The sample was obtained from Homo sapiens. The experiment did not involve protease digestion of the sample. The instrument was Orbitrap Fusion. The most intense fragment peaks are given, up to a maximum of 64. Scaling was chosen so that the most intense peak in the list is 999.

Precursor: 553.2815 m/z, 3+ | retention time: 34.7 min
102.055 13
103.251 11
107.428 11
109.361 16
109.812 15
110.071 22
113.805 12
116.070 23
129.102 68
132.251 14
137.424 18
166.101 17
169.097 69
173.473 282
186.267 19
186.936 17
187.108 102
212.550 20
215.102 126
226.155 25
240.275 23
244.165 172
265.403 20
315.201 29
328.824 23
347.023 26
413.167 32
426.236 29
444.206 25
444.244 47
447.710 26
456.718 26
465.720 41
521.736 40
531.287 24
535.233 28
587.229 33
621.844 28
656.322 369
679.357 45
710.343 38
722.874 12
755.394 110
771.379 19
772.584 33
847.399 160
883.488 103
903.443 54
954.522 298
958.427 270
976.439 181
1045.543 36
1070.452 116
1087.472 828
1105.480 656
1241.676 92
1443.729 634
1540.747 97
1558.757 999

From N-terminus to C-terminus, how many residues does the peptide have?
Its length is 16 residues.

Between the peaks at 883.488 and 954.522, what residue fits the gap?
A residue mass of 71.037, that of alanine (A), matches the observed gap of 71.034.

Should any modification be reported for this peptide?
None.

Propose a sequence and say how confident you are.
VDSDSSLAKVPDEAPK, probability 0.99

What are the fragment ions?
y(2) 244.165, y(3) 315.201, y(4) 444.244, y(6) 656.322, y(7) 755.394, y(8) 883.488, y(9) 954.522, y(12) 1241.676, y(14) 1443.729, y(15) 1558.757, b(2) 215.102, b(9) 903.443, y(1)-H2O 129.102, y(2)-H2O 226.155, y(4)-H2O 426.236, y(15)-H2O 1540.747, a(2) 187.108, AP internal 169.097, PDEA internal 413.167, imm. E 102.055

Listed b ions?
b2 and b9.

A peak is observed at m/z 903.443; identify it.
m/z 903.443 is labelled b(9), which refers to the first 9 residues (VDSDSSLAK), charge 1+.